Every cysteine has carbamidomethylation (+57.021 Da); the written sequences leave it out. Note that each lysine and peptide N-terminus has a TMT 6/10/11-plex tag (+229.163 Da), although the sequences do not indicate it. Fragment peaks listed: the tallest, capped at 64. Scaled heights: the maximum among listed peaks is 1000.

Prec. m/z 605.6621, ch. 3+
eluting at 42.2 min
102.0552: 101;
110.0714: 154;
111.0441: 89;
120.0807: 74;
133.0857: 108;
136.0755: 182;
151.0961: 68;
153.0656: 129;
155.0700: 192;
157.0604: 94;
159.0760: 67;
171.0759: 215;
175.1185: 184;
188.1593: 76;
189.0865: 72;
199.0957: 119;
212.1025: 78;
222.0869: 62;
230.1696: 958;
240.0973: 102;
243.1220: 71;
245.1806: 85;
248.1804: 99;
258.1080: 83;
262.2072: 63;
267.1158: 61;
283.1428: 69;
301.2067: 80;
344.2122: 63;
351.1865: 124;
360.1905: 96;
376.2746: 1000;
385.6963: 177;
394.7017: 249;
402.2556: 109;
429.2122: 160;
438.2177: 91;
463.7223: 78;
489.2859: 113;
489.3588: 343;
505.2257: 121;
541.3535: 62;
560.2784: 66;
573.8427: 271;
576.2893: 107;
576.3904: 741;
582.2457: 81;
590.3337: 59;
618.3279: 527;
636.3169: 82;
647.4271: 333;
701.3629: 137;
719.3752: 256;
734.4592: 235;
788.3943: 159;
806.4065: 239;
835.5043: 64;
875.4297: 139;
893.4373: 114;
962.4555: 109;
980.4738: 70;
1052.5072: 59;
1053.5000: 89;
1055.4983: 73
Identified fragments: 376.27: y1 +K, 489.36: y2 +L, 245.18: y2++, 576.39: y3 +S, 647.43: y4 +A, 734.46: y5 +S, 835.50: y6 +T, 301.21: b1 +A, 402.26: b2 +T, 489.29: b3 +S, 618.33: b4 +E, 719.38: b5 +T, 806.41: b6 +S, 893.44: b7 +S, 980.47: b8 +S, 701.36: b5-H2O, 788.39: b6-H2O, 875.43: b7-H2O, 962.46: b8-H2O, 590.33: a4, 159.08: int SA, 171.08: int TS-H2O, 189.09: int TS, 102.06: imm E, 230.17: whole tag
Top candidate: ATSETSSSTSASLK
Probability: 0.99
Next best: none close
Mods: only the fixed ones; Calculated monoisotopic mass: 1813.9675 Da; Intensity explained: 60%; Protein match: Integrator complex subunit 12 (Ints12, Q9D168); Protein's organism: Mus musculus; Observed mass: 1813.964 Da

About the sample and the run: Sample: Mus musculus. The sample: material: CD4+ T cell blasts; extract: streptavidin affinity purification; mixed: p110δ-AviTag vs control pull-down, unstimulated vs TCR-stimulated. Peptides were produced with trypsin as the protease. The instrument was Q Exactive Plus, and the fragmentation method was HCD.